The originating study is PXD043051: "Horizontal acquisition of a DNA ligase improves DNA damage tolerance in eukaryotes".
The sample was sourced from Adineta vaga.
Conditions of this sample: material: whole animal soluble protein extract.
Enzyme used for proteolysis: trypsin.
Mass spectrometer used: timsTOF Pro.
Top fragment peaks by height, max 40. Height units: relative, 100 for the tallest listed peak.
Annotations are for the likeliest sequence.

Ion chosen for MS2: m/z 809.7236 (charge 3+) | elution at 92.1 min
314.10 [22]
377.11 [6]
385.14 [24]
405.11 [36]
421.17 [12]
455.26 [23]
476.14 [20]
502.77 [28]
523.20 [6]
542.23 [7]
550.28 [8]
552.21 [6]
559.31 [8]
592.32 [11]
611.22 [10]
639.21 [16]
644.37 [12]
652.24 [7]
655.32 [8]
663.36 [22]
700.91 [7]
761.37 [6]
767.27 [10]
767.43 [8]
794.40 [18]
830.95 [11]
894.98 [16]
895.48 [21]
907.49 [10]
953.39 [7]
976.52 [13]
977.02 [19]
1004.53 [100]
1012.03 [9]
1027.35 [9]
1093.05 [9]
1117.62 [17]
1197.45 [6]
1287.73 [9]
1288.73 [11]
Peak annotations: 455.26 y4; 592.32 y5 +H; 663.36 y6 +A; 794.40 y7 +M; 907.49 y8 +L; 1004.53 y9 +P; 502.77 y9++; 1117.62 y10 +L; 559.31 y10++; 1287.73 y12 +GL; 644.37 y12++; 700.91 y13++ +L; 830.95 y15++ +EM; 894.98 y16++ +Q; 976.52 y17++ +Y; 1012.03 y18++ +A; 405.11 b3 +DEC(cam); 476.14 b4 +A; 639.21 b5 +Y; 767.27 b6 +Q; 1027.35 b8 +EM; 1197.45 b10 +LG; 377.11 a3; 611.22 a5; 421.17 internal-YQE; 523.20 internal-C(cam)AYQ; 550.28 internal-PLMAH; 552.21 internal-YQEM; 895.48 y16++ 13C; 977.02 y17++ 13C; 1288.73 y12 13C
Top candidate: DEC(cam)AYQEMLGLLPLMAHPNPK
Confidence in the match: 99%
Modified residues: carbamidomethylation on C3
Chemical formula: C106H167N27O32S3
Calculated mass: 2426.1433 Da
Error: +2.4 ppm
Share of listed intensity explained: 84%
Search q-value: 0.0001
Precursor neutral mass: 2426.149 Da